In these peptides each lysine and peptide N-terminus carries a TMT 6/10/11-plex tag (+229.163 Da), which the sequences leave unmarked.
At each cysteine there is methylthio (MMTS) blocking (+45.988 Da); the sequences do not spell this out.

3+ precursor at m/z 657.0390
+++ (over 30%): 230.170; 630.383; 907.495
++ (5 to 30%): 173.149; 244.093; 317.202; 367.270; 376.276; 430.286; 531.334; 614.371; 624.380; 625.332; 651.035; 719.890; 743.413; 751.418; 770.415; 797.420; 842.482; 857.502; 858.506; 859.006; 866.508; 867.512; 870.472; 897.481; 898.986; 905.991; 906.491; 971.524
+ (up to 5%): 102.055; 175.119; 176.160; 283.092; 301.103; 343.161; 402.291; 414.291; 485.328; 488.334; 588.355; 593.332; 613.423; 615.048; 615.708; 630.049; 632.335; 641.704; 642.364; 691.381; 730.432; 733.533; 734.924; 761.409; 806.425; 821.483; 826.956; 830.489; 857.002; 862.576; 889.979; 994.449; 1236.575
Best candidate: SITGYY[Phospho]LEKK
Confidence: fairly high
Mods: phosphorylation on Y6 | Chemical formula: C80[13C]12H149N15[15N]3O26P | Error: +0.5 ppm | Bonds covered: 9 of 9 | Precursor neutral mass: 1968.095 Da | Residues the ladder does not order: none
Annotated peaks:
ion	m/z
immonium E	102.055
intact tag	230.170
b1	317.202
y2++	367.270
y1	376.276
a2	402.291
b2	430.286
y4++	488.334
b3	531.334
b4	588.355
parent-H3PO4+++	624.380
parent-H2O+++	651.035
y6++	691.381
y7++	719.890
y2	733.533
b5	751.418
y8-H2O++	761.409
y8++	770.415
b9++	797.420
y9++	826.956
y3	862.576
b6	994.449
b8	1236.575

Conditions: Taxonomy: Mus musculus. Sample conditions: strain: C57BL/6J; material: quadriceps muscle; extract: TiO2 phosphopeptide enrichment (acetyl-lysine flow-through); sex: male; mixed groups: young, aged, aged + Corylin, pooled reference. The digest was prepared with trypsin. The measurements were made on Orbitrap Fusion Lumos.